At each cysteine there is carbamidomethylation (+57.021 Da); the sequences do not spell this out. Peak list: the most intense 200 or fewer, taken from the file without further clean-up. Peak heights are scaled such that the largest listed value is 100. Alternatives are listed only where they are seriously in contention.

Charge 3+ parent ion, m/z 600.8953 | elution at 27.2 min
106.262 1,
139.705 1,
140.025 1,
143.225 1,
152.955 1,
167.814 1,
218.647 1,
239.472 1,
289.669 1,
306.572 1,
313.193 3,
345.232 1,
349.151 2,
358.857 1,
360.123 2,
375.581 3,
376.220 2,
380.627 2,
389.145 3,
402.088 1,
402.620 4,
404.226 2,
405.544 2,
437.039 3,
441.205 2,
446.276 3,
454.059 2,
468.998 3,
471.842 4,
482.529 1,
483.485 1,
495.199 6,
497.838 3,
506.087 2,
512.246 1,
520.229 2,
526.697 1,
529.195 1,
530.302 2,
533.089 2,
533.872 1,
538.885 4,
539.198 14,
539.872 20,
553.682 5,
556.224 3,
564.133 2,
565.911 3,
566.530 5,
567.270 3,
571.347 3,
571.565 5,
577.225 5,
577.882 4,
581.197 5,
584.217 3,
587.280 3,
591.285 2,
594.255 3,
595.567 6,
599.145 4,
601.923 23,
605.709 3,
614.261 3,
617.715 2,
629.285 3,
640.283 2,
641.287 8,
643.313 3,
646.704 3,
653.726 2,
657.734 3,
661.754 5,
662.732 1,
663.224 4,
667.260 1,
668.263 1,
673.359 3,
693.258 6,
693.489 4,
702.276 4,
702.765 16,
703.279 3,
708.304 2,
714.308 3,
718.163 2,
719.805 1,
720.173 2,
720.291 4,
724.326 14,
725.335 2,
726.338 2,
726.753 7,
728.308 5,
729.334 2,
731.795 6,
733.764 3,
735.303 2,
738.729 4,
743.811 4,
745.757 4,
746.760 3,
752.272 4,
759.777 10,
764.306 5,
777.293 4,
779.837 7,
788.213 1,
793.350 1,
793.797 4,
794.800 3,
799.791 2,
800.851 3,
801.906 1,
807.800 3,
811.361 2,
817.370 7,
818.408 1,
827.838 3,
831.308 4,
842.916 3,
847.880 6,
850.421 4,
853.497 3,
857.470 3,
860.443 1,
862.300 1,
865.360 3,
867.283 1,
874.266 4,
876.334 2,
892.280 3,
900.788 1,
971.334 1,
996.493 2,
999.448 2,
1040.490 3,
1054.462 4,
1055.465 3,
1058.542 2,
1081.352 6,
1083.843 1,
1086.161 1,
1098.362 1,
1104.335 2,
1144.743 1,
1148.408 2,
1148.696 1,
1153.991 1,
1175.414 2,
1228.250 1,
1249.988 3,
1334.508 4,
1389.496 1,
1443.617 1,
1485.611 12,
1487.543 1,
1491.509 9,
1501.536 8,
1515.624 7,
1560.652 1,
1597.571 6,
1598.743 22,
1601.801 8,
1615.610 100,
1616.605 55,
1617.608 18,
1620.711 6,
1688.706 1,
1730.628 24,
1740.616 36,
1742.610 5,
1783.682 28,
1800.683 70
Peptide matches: unassigned
Neutral mass: 1799.664 Da

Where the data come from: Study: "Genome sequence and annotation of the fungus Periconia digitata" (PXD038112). The sample is from Periconia digitata. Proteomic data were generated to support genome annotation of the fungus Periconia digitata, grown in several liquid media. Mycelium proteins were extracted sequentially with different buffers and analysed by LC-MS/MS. Sample conditions: strain: Y3 (CNCM I-4278); material: mycelium. Proteolytic enzyme: trypsin. The experiment used timsTOF Pro as its mass spectrometer.